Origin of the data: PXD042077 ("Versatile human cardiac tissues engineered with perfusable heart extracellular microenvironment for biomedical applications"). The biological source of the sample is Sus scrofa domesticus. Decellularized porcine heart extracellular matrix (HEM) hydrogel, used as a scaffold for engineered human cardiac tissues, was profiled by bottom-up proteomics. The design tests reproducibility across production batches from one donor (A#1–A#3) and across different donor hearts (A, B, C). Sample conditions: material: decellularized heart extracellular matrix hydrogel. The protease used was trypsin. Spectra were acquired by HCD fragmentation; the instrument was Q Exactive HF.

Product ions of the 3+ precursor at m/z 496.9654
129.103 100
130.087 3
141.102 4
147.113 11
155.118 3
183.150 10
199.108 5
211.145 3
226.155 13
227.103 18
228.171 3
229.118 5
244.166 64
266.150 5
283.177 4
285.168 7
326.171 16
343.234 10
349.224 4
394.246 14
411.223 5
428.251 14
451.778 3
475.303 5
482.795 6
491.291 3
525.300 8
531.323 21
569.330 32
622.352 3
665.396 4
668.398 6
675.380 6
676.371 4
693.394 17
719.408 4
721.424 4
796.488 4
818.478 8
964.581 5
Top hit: KVEAPPAKVPEVPK
ID confidence: 0.99
Mods: none | Molecular formula: C69H117N17O19 | Theoretical neutral mass: 1487.8712 Da | Matched intensity: 90% | Bonds covered: 10 of 13 | Protein match: Titin (A0A480SN35) | Species: Sus scrofa | Order taken from the database: K1-V2, E3-A4, P10-E11
Fragment annotation: {"129.103": "y1-18", "130.087": "y1-17", "147.113": "y1", "199.108": "int. PE-28", "211.145": "b2-17", "226.155": "y2-18", "227.103": "int. PE", "228.171": "b2", "229.118": "int. VE", "244.166": "y2", "266.150": "int. APP", "285.168": "y5^2", "326.171": "int. VPE", "343.234": "y3", "394.246": "int. PPAK", "411.223": "b4-17", "428.251": "b4", "451.778": "b9-18^2", "482.795": "y9^2", "491.291": "precursor-17^3", "525.300": "b5", "531.323": "y10^2", "569.330": "y5", "622.352": "b6", "665.396": "a7", "668.398": "y6", "675.380": "b7-18", "676.371": "b7-17", "693.394": "b7", "796.488": "y7", "964.581": "y9"}